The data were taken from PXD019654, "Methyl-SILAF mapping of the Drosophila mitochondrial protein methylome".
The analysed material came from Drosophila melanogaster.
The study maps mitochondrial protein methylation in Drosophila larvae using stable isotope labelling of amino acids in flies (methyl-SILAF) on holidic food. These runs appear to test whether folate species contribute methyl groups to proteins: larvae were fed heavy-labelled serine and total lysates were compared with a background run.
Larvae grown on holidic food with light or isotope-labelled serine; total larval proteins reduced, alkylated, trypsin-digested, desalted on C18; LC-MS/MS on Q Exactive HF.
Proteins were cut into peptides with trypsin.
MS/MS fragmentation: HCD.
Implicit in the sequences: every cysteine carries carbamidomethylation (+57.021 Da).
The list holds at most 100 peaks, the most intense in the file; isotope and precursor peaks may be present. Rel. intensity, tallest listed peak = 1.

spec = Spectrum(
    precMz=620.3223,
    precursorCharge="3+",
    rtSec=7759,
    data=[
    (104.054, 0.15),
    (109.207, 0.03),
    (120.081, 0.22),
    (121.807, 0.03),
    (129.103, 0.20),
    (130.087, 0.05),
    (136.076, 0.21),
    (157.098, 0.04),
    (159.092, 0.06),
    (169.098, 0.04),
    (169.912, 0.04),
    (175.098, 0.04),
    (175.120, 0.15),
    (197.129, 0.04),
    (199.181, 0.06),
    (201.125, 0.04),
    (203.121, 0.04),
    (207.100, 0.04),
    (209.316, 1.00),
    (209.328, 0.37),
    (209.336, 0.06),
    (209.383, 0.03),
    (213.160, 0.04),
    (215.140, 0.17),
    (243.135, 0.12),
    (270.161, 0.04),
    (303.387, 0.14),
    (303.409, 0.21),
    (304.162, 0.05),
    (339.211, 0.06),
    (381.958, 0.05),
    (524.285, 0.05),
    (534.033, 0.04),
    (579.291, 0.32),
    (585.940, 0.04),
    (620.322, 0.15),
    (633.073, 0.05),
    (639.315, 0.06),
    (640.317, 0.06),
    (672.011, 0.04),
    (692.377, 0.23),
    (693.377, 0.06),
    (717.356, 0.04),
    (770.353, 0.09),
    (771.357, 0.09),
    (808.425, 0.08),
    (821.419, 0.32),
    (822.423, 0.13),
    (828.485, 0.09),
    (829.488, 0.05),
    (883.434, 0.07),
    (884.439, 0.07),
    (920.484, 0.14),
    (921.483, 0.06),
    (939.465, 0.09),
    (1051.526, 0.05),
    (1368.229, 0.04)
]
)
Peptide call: TKNSYLTMVEIFQER [secure]
Mods: none; Explained intensity: 38%; Bonds covered: 7 of 14; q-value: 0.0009; Observed mass: 1857.945 Da; Order not fixed by the main ion series: T1-T7, F12-Q13
Peak assignments:
175.120,y1
304.162,y2
579.291,y4
692.377,y5
821.419,y6
920.484,y7
1051.526,y8
808.425,b7
939.465,b8
620.322,p+++
104.054,M immonium
120.081,F immonium
136.076,Y immonium
693.377,y5 isotope
822.423,y6 isotope
921.483,y7 isotope